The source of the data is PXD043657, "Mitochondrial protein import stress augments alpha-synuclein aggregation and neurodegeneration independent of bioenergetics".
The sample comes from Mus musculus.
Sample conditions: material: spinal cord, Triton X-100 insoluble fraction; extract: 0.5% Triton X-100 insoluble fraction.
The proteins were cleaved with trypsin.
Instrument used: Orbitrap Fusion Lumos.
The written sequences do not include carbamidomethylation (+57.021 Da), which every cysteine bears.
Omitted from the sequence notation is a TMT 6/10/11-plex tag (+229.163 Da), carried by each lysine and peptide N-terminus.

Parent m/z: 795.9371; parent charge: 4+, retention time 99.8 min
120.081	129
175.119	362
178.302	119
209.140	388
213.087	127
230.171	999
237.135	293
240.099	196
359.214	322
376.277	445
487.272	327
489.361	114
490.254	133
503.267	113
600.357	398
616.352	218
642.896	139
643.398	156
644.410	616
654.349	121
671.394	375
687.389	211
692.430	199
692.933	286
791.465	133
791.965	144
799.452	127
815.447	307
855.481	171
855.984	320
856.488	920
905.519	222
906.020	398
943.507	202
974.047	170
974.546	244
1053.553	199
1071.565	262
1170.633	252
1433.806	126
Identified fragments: no ion series assigned
Top candidate: not identified
Neutral mass: 3179.719 Da